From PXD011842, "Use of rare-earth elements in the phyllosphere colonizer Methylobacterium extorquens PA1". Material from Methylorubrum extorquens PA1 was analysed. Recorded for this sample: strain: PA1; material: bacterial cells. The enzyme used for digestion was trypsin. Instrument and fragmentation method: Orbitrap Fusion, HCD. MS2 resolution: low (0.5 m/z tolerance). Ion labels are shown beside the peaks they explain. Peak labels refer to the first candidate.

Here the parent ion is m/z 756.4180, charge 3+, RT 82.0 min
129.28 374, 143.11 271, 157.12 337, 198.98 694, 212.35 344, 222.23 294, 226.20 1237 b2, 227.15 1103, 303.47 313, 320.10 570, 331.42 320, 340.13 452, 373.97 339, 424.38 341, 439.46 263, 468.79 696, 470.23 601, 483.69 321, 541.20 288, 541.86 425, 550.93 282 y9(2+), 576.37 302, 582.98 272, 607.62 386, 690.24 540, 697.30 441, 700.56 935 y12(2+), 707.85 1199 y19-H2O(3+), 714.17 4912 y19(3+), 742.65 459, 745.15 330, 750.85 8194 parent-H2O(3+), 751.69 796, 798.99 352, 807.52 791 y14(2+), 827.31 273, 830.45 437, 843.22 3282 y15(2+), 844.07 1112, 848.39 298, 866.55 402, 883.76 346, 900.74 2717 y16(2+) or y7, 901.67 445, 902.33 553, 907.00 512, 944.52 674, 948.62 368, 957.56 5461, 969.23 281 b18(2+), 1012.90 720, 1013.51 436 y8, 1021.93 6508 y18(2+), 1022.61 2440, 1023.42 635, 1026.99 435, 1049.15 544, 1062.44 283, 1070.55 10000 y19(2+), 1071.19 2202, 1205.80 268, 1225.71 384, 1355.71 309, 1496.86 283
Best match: KPEIDATLVAESIAQQLERR
Certainty: confident
Chemical formula: C97H167N29O33
Calculated mass: 2266.2281 Da
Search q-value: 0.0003
Order taken from the database: E3-D5, T7-L8, V9-E11, I13-E18